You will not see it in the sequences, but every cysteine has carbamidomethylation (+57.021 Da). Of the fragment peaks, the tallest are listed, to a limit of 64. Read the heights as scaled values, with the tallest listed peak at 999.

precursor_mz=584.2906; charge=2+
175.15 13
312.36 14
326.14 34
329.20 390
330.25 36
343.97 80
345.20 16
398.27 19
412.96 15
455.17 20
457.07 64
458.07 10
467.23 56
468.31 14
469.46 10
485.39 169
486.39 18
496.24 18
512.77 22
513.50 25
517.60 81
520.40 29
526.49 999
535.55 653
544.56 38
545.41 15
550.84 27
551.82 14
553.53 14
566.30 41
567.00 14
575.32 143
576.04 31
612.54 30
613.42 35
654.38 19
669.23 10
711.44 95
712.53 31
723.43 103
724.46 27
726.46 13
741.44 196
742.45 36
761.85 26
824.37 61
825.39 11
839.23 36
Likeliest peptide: (ac)-TSLLKSS(ph)PGR
Assignment confidence: strong
Modifications: acetylation on the N-terminus and phosphorylation on S7
Matched intensity: 53%
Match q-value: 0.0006
Marked peaks:
175.15 13 unassigned
312.36 14 unassigned
326.14 34 b3-H2O
329.20 390 y3
330.25 36 unassigned
343.97 80 b3
345.20 16 unassigned
398.27 19 unassigned
412.96 15 unassigned
455.17 20 unassigned
457.07 64 b4
458.07 10 b4 isotope
467.23 56 unassigned
468.31 14 unassigned
469.46 10 unassigned
485.39 169 y5-H3PO4
486.39 18 y5-H3PO4 isotope
496.24 18 unassigned
512.77 22 y9 2+
513.50 25 unassigned
517.60 81 unassigned
520.40 29 unassigned
526.49 999 unassigned
535.55 653 parent-H3PO4 2+
544.56 38 unassigned
545.41 15 unassigned
550.84 27 unassigned
551.82 14 unassigned
553.53 14 unassigned
566.30 41 unassigned
567.00 14 unassigned
575.32 143 parent-H2O 2+
576.04 31 unassigned
612.54 30 unassigned
613.42 35 y6-H3PO4
654.38 19 unassigned
669.23 10 unassigned
711.44 95 y6
712.53 31 y6 isotope
723.43 103 unassigned
724.46 27 unassigned
726.46 13 unassigned
741.44 196 b7-H3PO4
742.45 36 b7-H3PO4 isotope
761.85 26 unassigned
824.37 61 y7
825.39 11 y7 isotope
839.23 36 unassigned

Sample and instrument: Sample organism: Arabidopsis thaliana. Sample conditions: material: guard cell protoplasts; extract: phosphopeptide enrichment (HAMMOC titania). The digesting enzyme was trypsin. Which instrument? LTQ Orbitrap. Low-resolution MS/MS; allow 0.5 m/z on fragment masses.